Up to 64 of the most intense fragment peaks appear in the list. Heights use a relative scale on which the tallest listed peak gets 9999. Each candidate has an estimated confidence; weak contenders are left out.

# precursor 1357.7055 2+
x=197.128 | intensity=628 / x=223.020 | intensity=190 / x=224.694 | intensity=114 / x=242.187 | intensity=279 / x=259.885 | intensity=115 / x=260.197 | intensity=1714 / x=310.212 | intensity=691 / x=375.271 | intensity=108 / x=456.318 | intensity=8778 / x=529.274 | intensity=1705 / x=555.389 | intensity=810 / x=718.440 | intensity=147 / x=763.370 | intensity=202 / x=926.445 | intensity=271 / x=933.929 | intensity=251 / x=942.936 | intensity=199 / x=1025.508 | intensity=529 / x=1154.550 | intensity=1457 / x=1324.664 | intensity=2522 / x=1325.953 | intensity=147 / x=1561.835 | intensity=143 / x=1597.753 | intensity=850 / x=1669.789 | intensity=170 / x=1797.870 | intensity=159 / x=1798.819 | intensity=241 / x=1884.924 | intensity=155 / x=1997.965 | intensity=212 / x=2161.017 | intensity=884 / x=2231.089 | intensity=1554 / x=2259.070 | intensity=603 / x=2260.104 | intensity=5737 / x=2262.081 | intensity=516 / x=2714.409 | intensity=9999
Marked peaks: {"internal-VP": 197.13, "y2-H2O": 242.19, "y2": 260.20, "internal-PVL": 310.21, "y4": 456.32, "b5": 529.27, "y5": 555.39, "y6": 718.44, "b7": 763.37, "b8": 926.45, "b18-NH3++": 933.93, "b9": 1025.51, "b10": 1154.55, "b12": 1324.66, "b15": 1597.75, "a21": 2231.09, "b21": 2259.07, "prec": 2714.41}
ID: RLSGDYAYVEGIGTDAQSLYVPVLK [highly likely]
Modified residues: none | Elemental formula: C123H192N30O39 | Error: +0.1 ppm | Bond coverage: 11 of 24 | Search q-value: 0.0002 | Residues whose order the peaks leave open: R1-D5, Y6-A7, G11-I12, G13-D15, A16-L19, P22-V23, L24-K25

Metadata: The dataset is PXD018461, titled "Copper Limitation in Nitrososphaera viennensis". The sample derives from Nitrososphaera viennensis EN76. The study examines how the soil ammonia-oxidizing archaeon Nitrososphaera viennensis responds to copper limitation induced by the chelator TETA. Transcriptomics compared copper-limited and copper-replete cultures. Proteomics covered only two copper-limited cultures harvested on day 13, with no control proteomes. Experimental condition: strain: EN76; material: cells; treatment: copper limitation (TETA chelator); time: 13 days; extract: TRIzol protein extract. Proteolytic enzyme: trypsin. These spectra were measured on Q Exactive Plus. Note that fragments of known charge are reported as if singly charged.